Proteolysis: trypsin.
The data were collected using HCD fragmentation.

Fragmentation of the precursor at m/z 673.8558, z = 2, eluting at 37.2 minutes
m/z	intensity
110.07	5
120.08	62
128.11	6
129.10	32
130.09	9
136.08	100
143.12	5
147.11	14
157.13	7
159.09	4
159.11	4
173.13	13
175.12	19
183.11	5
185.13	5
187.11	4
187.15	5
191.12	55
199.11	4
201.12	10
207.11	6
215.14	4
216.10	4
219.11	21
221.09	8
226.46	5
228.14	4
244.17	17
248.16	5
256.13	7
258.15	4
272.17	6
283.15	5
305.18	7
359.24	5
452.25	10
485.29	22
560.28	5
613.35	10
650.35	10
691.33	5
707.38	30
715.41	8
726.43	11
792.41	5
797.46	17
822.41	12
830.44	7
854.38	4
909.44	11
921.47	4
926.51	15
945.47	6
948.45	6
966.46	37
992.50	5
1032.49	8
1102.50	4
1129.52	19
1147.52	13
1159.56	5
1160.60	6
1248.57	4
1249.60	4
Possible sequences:
- VSSFEALQPVNR	near certain
Mods: none; Formula: C59H95N17O19; Error: -1.5 ppm; Intensity explained: 22%; Backbone bonds with an ion: 7 of 11; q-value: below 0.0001; Measured neutral mass: 1345.697 Da; Stretches of unproven order: V1-S2, S3-F4, P9-N11
Fragment assignments:
- imm(F), 120.08
- y4, 485.29
- y1, 175.12
- y7, 797.46
- y8, 926.51
- y6, 726.43
- y5, 613.35
- b3-H2O, 256.13
- a2, 159.11
- b2, 187.11